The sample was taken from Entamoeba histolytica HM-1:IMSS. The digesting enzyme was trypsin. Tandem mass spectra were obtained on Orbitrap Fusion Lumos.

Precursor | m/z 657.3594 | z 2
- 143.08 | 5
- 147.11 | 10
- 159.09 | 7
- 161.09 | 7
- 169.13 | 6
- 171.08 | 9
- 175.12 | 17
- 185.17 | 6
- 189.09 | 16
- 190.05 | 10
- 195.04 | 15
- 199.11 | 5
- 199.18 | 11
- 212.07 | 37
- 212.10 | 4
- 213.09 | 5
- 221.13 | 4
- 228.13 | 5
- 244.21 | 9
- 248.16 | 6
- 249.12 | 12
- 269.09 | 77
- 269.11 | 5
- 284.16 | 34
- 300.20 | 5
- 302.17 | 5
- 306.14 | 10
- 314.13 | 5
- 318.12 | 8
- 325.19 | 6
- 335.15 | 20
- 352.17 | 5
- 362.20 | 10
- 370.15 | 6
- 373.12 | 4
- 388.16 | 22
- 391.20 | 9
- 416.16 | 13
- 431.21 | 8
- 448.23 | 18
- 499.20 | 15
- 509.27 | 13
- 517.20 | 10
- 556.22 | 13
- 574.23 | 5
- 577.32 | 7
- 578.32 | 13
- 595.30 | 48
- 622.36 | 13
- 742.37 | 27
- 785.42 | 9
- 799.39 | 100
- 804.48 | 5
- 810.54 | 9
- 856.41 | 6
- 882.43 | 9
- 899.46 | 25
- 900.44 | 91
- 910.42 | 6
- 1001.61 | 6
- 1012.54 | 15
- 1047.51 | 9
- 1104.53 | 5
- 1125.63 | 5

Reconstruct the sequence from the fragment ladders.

The precursor ion at m/z 657.3594 carries charge 2+, so its neutral mass is 1312.704 Da.

y series from the C-terminal end, starting value H2O + H+ (19.018):
y1 147.11: +128.09 = K
y2 248.16: +101.05 = T
y3 362.20: +114.04 = N
y4 509.27: +147.07 = F
y5 622.36: +113.09 = L/I
y6 785.42: +163.06 = Y
y7 899.46: +114.04 = N
y8 1012.54: +113.08 = L/I
y9 1125.63: +113.09 = L/I
Beyond the last y ion, up to the whole peptide (MH+): 188.08 = a mass that would fit G + M, or S + T

For the b series, read from the N-terminus and start from a proton (1.007):
b2 189.09: +188.08 = a mass that would fit S + T
b3 302.17: +113.08 = L/I

What the steps support is [gap 188.08]LLNYLFNTK; they leave the rest open. L = Leu or Ile.

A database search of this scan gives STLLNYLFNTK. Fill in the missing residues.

Gap 188.08 -> ST (188.080)
The peptide's calculated mass is 1312.703 Da.

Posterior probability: 0.99
Peak identities:
  147.11 y1
  248.16 y2
  362.20 y3
  509.27 y4
  622.36 y5
  785.42 y6
  899.46 y7
  1012.54 y8
  1125.63 y9
  189.09 b2
  302.17 b3
  882.43 y7-NH3
  171.08 b2-H2O
  284.16 b3-H2O
  161.09 a2